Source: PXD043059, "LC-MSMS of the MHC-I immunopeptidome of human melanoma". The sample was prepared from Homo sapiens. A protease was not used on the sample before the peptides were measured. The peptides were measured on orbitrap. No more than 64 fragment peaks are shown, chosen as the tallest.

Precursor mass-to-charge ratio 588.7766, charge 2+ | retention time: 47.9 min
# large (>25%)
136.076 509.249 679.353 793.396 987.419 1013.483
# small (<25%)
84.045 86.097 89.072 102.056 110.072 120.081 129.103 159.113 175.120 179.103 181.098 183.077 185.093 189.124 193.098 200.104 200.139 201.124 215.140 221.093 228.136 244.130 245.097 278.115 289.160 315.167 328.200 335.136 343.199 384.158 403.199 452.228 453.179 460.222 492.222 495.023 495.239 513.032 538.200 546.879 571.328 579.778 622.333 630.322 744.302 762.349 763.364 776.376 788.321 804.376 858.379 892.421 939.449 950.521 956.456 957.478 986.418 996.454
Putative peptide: YGYNGLGYNR, 99%
Error: +2.3 ppm
Matched intensity: 61%
Cleavages seen: 9 of 9
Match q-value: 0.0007
Precursor neutral mass: 1175.539 Da
Peak assignments:
ion	m/z
Imm-L/I	86.097
Imm-Y	136.076
y1	175.120
a2	193.098
b2	221.093
int. GLG	228.136
int. YN	278.115
y2	289.160
int. GYN	335.136
b3	384.158
y3	452.228
y4-NH3	492.222
y4	509.249
b5-NH3	538.200
precursor-H2O++	579.778
y5	622.333
y6	679.353
y7-NH3	776.376
y7	793.396
y8	956.456
y9-NH3	996.454
y9	1013.483